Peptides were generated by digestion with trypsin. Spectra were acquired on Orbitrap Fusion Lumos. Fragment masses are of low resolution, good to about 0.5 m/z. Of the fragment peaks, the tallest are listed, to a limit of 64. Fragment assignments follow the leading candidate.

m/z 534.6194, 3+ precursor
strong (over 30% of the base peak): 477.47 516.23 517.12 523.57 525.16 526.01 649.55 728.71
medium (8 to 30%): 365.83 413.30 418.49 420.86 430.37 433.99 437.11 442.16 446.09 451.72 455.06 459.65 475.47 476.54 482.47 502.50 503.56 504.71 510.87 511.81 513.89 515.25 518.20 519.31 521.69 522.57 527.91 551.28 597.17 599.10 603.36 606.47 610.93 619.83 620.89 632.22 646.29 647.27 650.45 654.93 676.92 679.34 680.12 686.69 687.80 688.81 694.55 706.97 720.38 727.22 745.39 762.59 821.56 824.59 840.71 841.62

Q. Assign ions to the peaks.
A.
649.55  y5
762.59  y6 +L
446.09  y7++ +Q
619.83  y10++ +PYS
840.71  b7
420.86  b7++
477.47  b8++ +L
728.71  b12++

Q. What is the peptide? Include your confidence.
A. INHPYSQLQQVFK [high, 99%]

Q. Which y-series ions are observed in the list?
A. y5, y6, y7 and y10.

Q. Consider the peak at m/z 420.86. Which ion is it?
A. Peak m/z 420.86 -> b7++: the first 7 residues (INHPYSQ), charge 2+.

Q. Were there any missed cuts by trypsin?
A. Missed sites: 0.

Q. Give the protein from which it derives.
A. SPX domain-containing protein (SELMODRAFT_442945, D8RXC9), residues 157 to 169; number of other genes with the same peptide: 1.